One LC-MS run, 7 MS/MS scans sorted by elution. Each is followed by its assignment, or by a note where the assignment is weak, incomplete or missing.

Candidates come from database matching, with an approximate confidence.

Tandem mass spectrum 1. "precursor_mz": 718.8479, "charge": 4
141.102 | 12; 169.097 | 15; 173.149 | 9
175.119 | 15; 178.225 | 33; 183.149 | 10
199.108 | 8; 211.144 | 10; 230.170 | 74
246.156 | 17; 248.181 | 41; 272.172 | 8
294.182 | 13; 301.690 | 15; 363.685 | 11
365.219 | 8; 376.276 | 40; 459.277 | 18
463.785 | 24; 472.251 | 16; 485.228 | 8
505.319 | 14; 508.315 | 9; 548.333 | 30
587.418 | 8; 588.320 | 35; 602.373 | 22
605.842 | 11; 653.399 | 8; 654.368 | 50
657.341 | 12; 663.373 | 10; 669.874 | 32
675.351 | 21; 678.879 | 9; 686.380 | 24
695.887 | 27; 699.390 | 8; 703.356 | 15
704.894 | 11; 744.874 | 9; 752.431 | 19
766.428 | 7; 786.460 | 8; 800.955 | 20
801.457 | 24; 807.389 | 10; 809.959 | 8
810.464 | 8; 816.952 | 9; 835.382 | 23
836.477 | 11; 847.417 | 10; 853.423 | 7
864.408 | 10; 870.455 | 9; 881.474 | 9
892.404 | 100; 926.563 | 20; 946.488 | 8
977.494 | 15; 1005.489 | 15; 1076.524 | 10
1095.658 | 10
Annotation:
* 175.12 = y1
* 246.16 = y2
* 472.25 = y4
* 926.56 = y6
* 463.79 = y6(2+)
* 703.36 = y10(2+)
* 459.28 = b2
* 588.32 = b3
* 675.35 = b4
* 835.38 = b5
* 892.40 = b6
* 1005.49 = b7
* 1076.52 = b8
* 605.84 = y9-H3PO4(2+)
* 654.37 = y10-H3PO4(2+)
* 744.87 = y11-H3PO4(2+)
* 657.34 = b4-H2O
* 807.39 = a5
* 864.41 = a6
* 977.49 = a7
* 230.17 = intact tag
Best match: (+229.16)-TQESC(+57.02)GIAPLT(+79.97)PSQS(+79.97)PK(+229.16)PEAR - fair, 80%; alternatively (+229.16)-TQESC(+57.02)GIAPLT(+79.97)PS(+79.97)QSPK(+229.16)PEAR - speculative, 20%
Taxon: Mus musculus | Observed mass: 2871.362 Da

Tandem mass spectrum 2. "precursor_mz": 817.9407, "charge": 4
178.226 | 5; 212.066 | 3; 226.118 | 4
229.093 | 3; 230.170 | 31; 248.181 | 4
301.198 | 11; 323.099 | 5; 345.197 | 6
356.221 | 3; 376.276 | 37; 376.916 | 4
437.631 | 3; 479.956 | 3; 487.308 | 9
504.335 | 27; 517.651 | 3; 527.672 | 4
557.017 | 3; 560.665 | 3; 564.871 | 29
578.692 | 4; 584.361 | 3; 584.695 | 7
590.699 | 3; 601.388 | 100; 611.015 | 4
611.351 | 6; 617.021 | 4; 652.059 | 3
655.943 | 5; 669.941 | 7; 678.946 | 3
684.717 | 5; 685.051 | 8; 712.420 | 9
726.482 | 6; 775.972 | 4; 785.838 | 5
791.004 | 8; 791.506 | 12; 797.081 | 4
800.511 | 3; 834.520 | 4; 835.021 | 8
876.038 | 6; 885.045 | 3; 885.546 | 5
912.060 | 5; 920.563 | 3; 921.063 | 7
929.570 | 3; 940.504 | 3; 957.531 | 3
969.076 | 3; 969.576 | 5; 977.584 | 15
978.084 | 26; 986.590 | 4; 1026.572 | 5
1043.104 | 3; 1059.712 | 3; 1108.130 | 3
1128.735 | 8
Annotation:
* 376.28 = y1
* 504.34 = y2
* 601.39 = y3
* 301.20 = y3(2+)
* 957.53 = y6
* 345.20 = b1
* 1059.71 = b3
* 1026.57 = b12(2+)
* 684.72 = b12(3+)
* 487.31 = y2-NH3
* 584.36 = y3-NH3
* 712.42 = y4-NH3
* 940.50 = y6-NH3
* 1128.74 = b4-H3PO4
* 564.87 = b4-H3PO4(2+)
* 669.94 = b6-H3PO4(2+)
* 726.48 = b7-H3PO4(2+)
* 791.00 = b8-H3PO4(2+)
* 834.52 = b9-H3PO4(2+)
* 885.05 = b10-H3PO4(2+)
* 920.56 = b11-H3PO4(2+)
* 977.58 = b12-H3PO4(2+)
* 1043.10 = b13-H3PO4(2+)
* 226.12 = int. QP
* 229.09 = int. NN
* 356.22 = int. LIE
* 230.17 = intact tag
* 685.05 = b12(3+) iso1
* 791.51 = b8-H3PO4(2+) iso1
* 835.02 = b9-H3PO4(2+) iso1
* 885.55 = b10-H3PO4(2+) iso1
* 978.08 = b12-H3PO4(2+) iso1
Best match: (+229.16)-DK(+229.16)K(+229.16)S(+79.97)PLIESTANMENNQPQK(+229.16) - firm, 99%
Modified residues: a TMT 6/10/11-plex tag on the N-terminus, a TMT 6/10/11-plex tag on K2, a TMT 6/10/11-plex tag on K3, phosphorylation on S4 and a TMT 6/10/11-plex tag on K20 | Taxon: Mus musculus | Observed mass: 3267.734 Da | Residues whose order the peaks leave open: S4-N12, M13-E14, N15-Q17

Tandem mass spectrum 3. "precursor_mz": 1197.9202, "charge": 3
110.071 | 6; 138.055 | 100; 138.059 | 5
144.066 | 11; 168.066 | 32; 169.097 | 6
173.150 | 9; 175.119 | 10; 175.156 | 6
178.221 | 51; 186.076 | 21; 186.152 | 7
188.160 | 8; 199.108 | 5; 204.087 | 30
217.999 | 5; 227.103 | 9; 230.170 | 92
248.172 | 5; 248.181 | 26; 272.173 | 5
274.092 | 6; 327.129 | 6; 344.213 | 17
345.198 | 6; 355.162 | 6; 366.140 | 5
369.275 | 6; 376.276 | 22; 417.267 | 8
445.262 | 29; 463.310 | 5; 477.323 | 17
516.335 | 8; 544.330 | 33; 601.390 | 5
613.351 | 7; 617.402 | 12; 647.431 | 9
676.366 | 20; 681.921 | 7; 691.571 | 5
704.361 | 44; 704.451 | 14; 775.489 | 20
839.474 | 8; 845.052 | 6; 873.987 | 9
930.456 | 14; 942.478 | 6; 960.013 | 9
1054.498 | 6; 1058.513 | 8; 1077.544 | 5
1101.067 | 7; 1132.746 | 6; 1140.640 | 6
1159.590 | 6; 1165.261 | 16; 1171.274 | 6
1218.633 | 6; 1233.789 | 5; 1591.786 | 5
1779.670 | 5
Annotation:
* 376.28 = y1
* 477.32 = y2
* 647.43 = y4
* 704.45 = y5
* 775.49 = y6
* 1132.75 = y7
* 1233.79 = y8
* 617.40 = y8(2+)
* 681.92 = y9(2+)
* 839.47 = y12(2+)
* 1159.59 = y18(2+)
* 344.21 = b1
* 445.26 = b2
* 544.33 = b3
* 704.36 = b4
* 930.46 = b6
* 1058.51 = b7
* 873.99 = y13-H3PO4(2+)
* 960.01 = y15-H3PO4(2+)
* 1218.63 = y20-H3PO4(2+)
* 417.27 = a2
* 516.34 = a3
* 676.37 = a4
* 1165.26 = precursor-H3PO4(3+)
* 355.16 = int. PEQ
* 230.17 = intact tag
Best match: (+229.16)-NTVC(+57.02)PEQSESLTGDS(+79.97)GEEETK(+229.16)AGGITK(+229.16) - good, 90%
Modified residues: a TMT 6/10/11-plex tag on the N-terminus, carbamidomethylation on C4, phosphorylation on S15, a TMT 6/10/11-plex tag on K21 and a TMT 6/10/11-plex tag on K27 | Observed mass: 3590.739 Da | Residues whose order the peaks leave open: P5-E6, S8-E9, S10-S15, G16-E18, G24-I25

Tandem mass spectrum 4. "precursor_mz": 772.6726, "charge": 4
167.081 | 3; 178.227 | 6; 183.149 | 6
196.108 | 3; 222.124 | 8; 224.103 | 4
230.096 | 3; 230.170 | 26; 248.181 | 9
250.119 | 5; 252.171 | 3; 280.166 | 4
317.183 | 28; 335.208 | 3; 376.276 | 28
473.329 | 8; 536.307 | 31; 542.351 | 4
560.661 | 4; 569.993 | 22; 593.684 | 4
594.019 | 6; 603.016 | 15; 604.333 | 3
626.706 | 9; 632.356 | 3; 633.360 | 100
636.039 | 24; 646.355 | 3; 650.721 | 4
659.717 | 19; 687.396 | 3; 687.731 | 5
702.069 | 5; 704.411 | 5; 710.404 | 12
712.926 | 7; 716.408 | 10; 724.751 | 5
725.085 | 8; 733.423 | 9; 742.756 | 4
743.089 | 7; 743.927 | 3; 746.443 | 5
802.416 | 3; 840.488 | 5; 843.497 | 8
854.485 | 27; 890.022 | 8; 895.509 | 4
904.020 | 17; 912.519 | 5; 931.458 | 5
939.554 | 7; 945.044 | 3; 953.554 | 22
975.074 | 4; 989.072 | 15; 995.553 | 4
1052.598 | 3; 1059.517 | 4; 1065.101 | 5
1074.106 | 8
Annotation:
* 376.28 = y1
* 536.31 = y2
* 633.36 = y3
* 317.18 = y3(2+)
* 746.44 = y4
* 843.50 = y5
* 646.36 = b3
* 712.93 = b9(2+)
* 854.49 = b12(2+)
* 569.99 = b12(3+)
* 904.02 = b13(2+)
* 603.02 = b13(3+)
* 953.55 = b14(2+)
* 636.04 = b14(3+)
* 989.07 = b15(2+)
* 659.72 = b15(3+)
* 912.52 = y6-H3PO4
* 704.41 = b9-NH3(2+)
* 895.51 = b13-NH3(2+)
* 945.04 = b14-NH3(2+)
* 1074.11 = b17-H3PO4(2+)
* 230.17 = intact tag
Best match: (+229.16)-MERPGPGIK(+229.16)PGEVVATS(+79.97)PLPC(+57.02)K(+229.16) - good, 95%
Modified residues: a TMT 6/10/11-plex tag on the N-terminus, a TMT 6/10/11-plex tag on K9, phosphorylation on S17, carbamidomethylation on C21 and a TMT 6/10/11-plex tag on K22 | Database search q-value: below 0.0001 | Taxon: Mus musculus | Observed mass: 3086.661 Da | Residues whose order the peaks leave open: M1-R3, P4-K9, P10-E12, T16-S17

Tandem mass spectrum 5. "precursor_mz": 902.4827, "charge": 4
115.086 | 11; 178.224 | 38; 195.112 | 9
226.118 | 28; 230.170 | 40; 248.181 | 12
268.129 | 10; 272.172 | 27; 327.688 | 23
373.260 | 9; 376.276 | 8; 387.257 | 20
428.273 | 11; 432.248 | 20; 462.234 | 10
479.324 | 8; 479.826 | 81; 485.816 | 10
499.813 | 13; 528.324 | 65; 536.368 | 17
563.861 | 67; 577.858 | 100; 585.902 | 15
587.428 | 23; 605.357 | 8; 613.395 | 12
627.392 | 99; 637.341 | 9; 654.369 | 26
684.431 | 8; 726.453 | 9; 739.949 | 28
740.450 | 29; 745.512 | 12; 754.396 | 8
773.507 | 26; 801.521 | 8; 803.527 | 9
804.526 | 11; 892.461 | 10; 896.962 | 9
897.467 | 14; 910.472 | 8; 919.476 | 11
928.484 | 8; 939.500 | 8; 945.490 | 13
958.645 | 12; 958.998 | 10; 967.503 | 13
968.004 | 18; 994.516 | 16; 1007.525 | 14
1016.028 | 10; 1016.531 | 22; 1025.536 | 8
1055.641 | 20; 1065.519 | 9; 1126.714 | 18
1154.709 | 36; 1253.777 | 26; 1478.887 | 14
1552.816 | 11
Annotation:
* 272.17 = y2
* 428.27 = y3
* 654.37 = y5
* 327.69 = y5(2+)
* 587.43 = b1
* 773.51 = b2
* 387.26 = b2(2+)
* 499.81 = b4(2+)
* 1055.64 = b5
* 528.32 = b5(2+)
* 1154.71 = b6
* 577.86 = b6(2+)
* 1253.78 = b7
* 627.39 = b7(2+)
* 1478.89 = b9
* 739.95 = b9(2+)
* 637.34 = y5-NH3
* 939.50 = y8-H3PO4
* 967.50 = y18-H3PO4(2+)
* 1016.03 = y19-H3PO4(2+)
* 745.51 = a2
* 1126.71 = a6
* 195.11 = int. PP
* 226.12 = int. PQ
* 230.17 = intact tag
* 740.45 = b9(2+) iso1
* 968.00 = y18-H3PO4(2+) iso1
* 1016.53 = y19-H3PO4(2+) iso1
Best match: (+229.16)-K(+229.16)WPQGVVPQPPPSTPATTEITTT(+79.97)PERPR - tentative, 45%; alternatively (+229.16)-K(+229.16)WPQGVVPQPPPST(+79.97)PATTEITTTPERPR - speculative, 10%; alternatively (+229.16)-K(+229.16)WPQGVVPQPPPSTPATTEITT(+79.97)TPERPR - speculative, 10%; alternatively (+229.16)-K(+229.16)WPQGVVPQPPPS(+79.97)TPATTEITTTPERPR - speculative, 10%
Observed mass: 3605.902 Da

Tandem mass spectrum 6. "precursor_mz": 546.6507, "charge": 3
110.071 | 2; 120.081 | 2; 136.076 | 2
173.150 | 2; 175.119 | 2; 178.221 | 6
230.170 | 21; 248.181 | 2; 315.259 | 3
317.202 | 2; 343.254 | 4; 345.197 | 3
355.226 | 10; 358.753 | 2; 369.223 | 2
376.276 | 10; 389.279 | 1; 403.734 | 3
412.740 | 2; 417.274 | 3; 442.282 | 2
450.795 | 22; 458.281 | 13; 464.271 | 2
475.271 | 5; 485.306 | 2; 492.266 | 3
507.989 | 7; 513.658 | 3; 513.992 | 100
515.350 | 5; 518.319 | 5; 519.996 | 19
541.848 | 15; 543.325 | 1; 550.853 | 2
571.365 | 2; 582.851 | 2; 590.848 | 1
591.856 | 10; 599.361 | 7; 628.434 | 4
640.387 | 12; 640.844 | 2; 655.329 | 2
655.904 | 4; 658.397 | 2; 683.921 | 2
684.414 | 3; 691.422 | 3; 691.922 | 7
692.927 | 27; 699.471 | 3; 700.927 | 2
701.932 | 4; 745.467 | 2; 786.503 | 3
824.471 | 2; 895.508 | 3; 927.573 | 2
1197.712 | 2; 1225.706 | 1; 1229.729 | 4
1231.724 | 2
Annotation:
* 376.28 = y1
* 358.75 = y4(2+)
* 450.80 = y6(2+)
* 343.25 = b1
* 458.28 = b2
* 571.37 = b3
* 515.35 = y2-NH3
* 628.43 = y3-NH3
* 699.47 = y4-NH3
* 786.50 = y5-NH3
* 442.28 = y6-NH3(2+)
* 485.31 = y7-H3PO4(2+)
* 541.85 = y8-H3PO4(2+)
* 1197.71 = y9-H3PO4
* 599.36 = y9-H3PO4(2+)
* 640.39 = b4-H3PO4
* 824.47 = b6-H3PO4
* 895.51 = b7-H3PO4
* 582.85 = b9-H3PO4(2+)
* 315.26 = a1
* 513.99 = precursor-H3PO4(3+)
* 230.17 = intact tag
Best match: (+229.16)-IDIS(+79.97)PSALRK(+229.16) - firm, 99%
Modified residues: a TMT 6/10/11-plex tag on the N-terminus, phosphorylation on S4 and a TMT 6/10/11-plex tag on K10 | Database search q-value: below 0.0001 | Taxon: Mus musculus | Observed mass: 1636.930 Da | Residues whose order the peaks leave open: P5-S6, A7-R9

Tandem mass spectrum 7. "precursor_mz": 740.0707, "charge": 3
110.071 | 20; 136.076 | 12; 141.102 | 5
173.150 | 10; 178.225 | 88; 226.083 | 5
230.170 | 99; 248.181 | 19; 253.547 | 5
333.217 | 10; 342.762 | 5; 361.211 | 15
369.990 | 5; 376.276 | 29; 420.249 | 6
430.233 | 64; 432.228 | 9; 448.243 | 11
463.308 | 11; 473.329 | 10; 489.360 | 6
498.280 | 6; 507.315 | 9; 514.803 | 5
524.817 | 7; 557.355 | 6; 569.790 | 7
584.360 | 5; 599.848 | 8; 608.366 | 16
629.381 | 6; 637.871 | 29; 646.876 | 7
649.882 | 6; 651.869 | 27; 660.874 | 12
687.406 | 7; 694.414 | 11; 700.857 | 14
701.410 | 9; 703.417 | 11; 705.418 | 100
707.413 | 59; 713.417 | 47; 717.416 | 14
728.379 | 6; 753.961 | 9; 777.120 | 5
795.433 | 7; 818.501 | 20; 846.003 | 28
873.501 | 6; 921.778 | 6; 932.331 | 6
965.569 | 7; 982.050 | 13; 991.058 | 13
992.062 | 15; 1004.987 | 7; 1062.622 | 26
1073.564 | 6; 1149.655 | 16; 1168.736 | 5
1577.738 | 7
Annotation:
* 376.28 = y1
* 507.32 = y2
* 608.37 = y3
* 705.42 = y4
* 818.50 = y5
* 965.57 = y6
* 1062.62 = y7
* 1149.66 = y8
* 753.96 = y9(2+)
* 846.00 = y11(2+)
* 361.21 = b1
* 700.86 = b8(2+)
* 687.41 = y4-H2O
* 430.23 = b2-H3PO4
* 569.79 = b6-H2O(2+)
* 651.87 = b8-H3PO4(2+)
* 333.22 = a1
* 707.41 = precursor-H3PO4(3+)
* 629.38 = int. PSK(+229.16)S
* 873.50 = int. PSK(+229.16)SPF
* 230.17 = intact tag
Best match: (+229.16)-MS(+79.97)PSK(+229.16)SPFLPTMK(+229.16) - good, 90%; alternatively (+229.16)-MSPS(+79.97)K(+229.16)SPFLPTMK(+229.16) - speculative, 10%
Modified residues: a TMT 6/10/11-plex tag on the N-terminus, phosphorylation on S2, a TMT 6/10/11-plex tag on K5 and a TMT 6/10/11-plex tag on K13 | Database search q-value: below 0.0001 | Taxon: Mus musculus | Observed mass: 2217.190 Da | Residues whose order the peaks leave open: P3-S4

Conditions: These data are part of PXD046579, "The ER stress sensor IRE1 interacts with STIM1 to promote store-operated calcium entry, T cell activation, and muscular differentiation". Sample origin: Mus musculus. Phosphoproteomic comparison of IRE1 knockout mouse embryonic fibroblasts with knockout cells re-expressing HA-tagged IRE1, grown in 25 mM glucose medium. Biological replicates of both genotypes were TMT-labelled, pooled and analysed in a single multiplexed run after phosphopeptide enrichment. The sample: strain: mouse embryonic fibroblasts; material: cells; medium: 25 mM glucose medium; extract: Fe-NTA phosphopeptide enrichment; mixed genotypes: IRE1 knockout and IRE1 knockout with IRE1-HA re-expression. Enzymatic digestion was performed using trypsin. Acquisition details: instrument Orbitrap Fusion Lumos, fragmentation HCD.